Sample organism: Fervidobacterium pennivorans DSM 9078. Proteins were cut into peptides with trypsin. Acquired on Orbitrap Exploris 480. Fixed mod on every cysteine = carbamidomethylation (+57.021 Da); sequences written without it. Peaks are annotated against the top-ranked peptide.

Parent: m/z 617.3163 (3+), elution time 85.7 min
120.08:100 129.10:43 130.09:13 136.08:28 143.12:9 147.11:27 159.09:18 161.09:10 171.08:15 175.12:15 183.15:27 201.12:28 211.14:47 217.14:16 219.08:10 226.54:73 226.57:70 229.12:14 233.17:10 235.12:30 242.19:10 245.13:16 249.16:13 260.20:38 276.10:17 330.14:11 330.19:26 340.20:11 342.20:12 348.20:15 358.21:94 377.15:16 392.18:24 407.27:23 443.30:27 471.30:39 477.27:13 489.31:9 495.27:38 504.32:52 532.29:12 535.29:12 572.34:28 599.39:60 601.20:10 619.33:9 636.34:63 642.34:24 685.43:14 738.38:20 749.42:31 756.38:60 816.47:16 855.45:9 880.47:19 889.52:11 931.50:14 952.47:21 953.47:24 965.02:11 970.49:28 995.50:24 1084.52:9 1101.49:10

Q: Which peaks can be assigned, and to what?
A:
m/z 147.11: y1 +K
m/z 260.20: y2 +I
m/z 535.29: y4 +M[+15.9949]Q
m/z 636.34: y5 +T
m/z 749.42: y6 +I
m/z 880.47: y7 +M
m/z 995.50: y8 +D
m/z 235.12: b2 +HP
m/z 348.20: b3 +I
m/z 495.27: b4 +F
m/z 642.34: b5 +F
m/z 756.38: b6 +N
m/z 855.45: b7 +V
m/z 970.49: b8 +D
m/z 129.10: y1-H2O
m/z 130.09: y1-NH3
m/z 242.19: y2-H2O
m/z 471.30: y4-CH4SO
m/z 816.47: y7-CH4SO
m/z 931.50: y8-CH4SO
m/z 330.19: b3-H2O
m/z 477.27: b4-H2O
m/z 738.38: b6-H2O
m/z 952.47: b8-H2O
m/z 358.21: internal PIF
m/z 377.15: internal TM[+15.9949]Q
m/z 619.33: internal PIFFN
m/z 120.08: immonium F
m/z 953.47: b8-H2O M+1

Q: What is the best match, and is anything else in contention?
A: HPIFFNVDMITM[+15.9949]QIK (confident)

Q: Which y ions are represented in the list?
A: y1, y2, y4, y5, y6, y7 and y8.

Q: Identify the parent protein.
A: Dipeptidase, putative (Ferpe_1227, H9UCS2), residues 348 to 362.

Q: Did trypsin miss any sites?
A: None were missed.

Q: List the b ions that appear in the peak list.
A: b2, b3, b4, b5, b6, b7 and b8.